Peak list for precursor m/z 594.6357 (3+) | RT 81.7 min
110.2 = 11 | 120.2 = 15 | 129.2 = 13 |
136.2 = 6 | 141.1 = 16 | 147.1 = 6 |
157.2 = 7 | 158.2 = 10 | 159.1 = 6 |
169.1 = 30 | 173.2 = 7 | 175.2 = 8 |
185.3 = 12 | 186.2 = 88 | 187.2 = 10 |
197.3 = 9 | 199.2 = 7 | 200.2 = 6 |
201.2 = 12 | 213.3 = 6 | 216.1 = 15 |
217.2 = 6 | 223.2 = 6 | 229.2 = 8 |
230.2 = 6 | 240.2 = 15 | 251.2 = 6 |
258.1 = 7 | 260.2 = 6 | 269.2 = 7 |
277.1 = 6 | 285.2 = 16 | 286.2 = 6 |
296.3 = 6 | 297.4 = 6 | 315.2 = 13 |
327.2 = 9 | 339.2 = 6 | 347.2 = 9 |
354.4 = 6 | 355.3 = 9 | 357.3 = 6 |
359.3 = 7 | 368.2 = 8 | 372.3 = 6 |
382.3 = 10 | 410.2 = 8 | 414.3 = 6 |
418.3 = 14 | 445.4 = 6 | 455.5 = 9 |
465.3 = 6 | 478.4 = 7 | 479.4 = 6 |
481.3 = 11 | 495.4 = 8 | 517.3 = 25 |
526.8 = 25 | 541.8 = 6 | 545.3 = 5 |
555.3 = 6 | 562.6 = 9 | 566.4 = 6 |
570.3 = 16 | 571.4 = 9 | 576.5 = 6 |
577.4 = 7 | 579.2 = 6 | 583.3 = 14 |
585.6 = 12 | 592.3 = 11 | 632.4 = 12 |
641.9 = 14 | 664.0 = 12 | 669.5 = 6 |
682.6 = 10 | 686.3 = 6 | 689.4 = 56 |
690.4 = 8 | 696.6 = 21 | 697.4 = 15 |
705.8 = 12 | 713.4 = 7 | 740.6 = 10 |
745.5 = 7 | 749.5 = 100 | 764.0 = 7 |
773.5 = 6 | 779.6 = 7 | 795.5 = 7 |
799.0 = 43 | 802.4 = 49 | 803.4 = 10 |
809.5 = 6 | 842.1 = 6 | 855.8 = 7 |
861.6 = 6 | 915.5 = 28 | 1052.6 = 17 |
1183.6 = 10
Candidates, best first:
#1 ANVSQVMHIIGDVAGRD (99%)
Explained intensity: 50%
Bond coverage: 13 of 16
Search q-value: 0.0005
Precursor neutral mass: 1780.885 Da
Termini: one end was not made by the enzyme
Order not fixed by the main ion series: A1-N2, G15-D17
Explained peaks:
- immonium H, 110.2
- a_2, 158.2
- b_2-NH3, 169.1
- b_2, 186.2
- b_3, 285.2
- y_3, 347.2
- b_4-NH3, 355.3
- b_4, 372.3
- y_4, 418.3
- y_5, 517.3
- y_10²⁺, 526.8
- y_11²⁺, 592.3
- y_6, 632.4
- y_12²⁺, 641.9
- y_7, 689.4
- y_7+i, 690.4
- y_13²⁺, 705.8
- b_7-NH3, 713.4
- y_14²⁺, 749.5
- y_15²⁺, 799.0
- y_8, 802.4
- y_8+i, 803.4
- y_9, 915.5
- y_10, 1052.6
- y_11, 1183.6

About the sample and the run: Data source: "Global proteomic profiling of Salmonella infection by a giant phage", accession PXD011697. enzyme=trypsin. Acquired on Orbitrap Fusion Lumos. Low-resolution MS/MS; allow 0.5 m/z on fragment masses.